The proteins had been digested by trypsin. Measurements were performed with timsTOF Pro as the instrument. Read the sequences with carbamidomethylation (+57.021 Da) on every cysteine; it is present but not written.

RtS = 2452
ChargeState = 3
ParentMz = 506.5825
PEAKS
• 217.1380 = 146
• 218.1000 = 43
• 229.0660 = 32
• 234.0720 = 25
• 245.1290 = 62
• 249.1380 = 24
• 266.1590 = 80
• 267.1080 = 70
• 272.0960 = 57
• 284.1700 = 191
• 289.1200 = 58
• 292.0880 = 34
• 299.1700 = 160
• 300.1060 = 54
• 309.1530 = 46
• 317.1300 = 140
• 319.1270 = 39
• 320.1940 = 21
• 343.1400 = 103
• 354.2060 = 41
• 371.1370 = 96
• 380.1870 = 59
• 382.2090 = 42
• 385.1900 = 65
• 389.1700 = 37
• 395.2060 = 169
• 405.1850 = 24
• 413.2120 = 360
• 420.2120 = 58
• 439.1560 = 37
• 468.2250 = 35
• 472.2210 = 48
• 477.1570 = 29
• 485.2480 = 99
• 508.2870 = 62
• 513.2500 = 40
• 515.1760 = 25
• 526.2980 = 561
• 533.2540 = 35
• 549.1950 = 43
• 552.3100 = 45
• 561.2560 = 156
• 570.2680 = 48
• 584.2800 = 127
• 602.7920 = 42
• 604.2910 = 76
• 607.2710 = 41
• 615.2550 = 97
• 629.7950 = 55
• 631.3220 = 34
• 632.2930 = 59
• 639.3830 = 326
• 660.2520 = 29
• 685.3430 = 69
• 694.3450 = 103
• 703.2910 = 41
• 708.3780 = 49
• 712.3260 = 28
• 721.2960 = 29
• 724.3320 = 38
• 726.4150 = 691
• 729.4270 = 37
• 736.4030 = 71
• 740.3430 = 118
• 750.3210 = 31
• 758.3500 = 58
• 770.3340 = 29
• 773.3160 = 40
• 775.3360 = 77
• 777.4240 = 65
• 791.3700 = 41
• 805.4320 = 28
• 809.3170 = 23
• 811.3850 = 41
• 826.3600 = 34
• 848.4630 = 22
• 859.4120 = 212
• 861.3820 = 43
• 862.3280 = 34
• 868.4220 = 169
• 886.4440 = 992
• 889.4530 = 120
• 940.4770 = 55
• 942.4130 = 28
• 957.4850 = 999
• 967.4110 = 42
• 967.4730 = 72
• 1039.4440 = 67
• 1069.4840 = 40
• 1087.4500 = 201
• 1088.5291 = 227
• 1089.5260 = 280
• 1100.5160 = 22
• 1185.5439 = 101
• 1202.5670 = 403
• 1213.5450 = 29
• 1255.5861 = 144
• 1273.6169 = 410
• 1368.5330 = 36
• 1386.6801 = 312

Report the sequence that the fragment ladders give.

Precursor m/z 506.5825, charge 3+, neutral mass 1516.726 Da.

y ions read from the C-terminal end; the starting point is water plus a proton (19.018):
y2 284.1700: +265.1522 = possibly H + K
y3 413.2120: +129.0420 = E
y4 526.2980: +113.0860 = L/I
y5 639.3830: +113.0850 = L/I
y6 726.4150: +87.0320 = S
y7 886.4440: +160.0290 = C(+57.02)
y8 957.4850: +71.0410 = A
y9 1088.5291: +131.0441 = M
y10 1202.5670: +114.0379 = N
y11 1273.6169: +71.0499 = A
MH+ minus the last y ion: 244.12 = possibly F + P, or L/I + M

b series, N-terminal end first, starting from the mass of a proton (1.007):
b2 245.1290: +244.1217 = possibly F + P, or L/I + M
b(n) 561.2560: +316.1270 = possibly C(+57.02) + R
b(n) 632.2930: +71.0370 = A

That gives (244.1217 Da)ANMACSLLE(265.1522 Da); these steps do not settle the rest. L = Leu or Ile.

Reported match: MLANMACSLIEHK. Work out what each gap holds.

Gap 244.1217 -> ML (244.125)
Gap 265.1522 -> HK (265.154)
The whole peptide comes to 1516.720 Da, against 1516.726 measured.

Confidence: 99%
Ions assigned: 284.1700 y2; 413.2120 y3; 526.2980 y4; 639.3830 y5; 320.1940 y5^2; 726.4150 y6; 886.4440 y7; 957.4850 y8; 1088.5291 y9; 1202.5670 y10; 1273.6169 y11; 1386.6801 y12; 245.1290 b2; 561.2560 b5; 632.2930 b6; 266.1590 y2-H2O; 395.2060 y3-H2O; 508.2870 y4-H2O; 868.4220 y7-H2O; 1185.5439 y10-NH3; 1255.5861 y11-H2O; 685.3430 y12-NH3^2; 615.2550 b6-NH3; 862.3280 b8-NH3; 217.1380 a2; 533.2540 a5; 604.2910 a6; 267.1080 int(EH); 299.1700 int(LAN); 317.1300 int(ANM); 477.1570 int(NMAC); 1089.5260 y9 M+1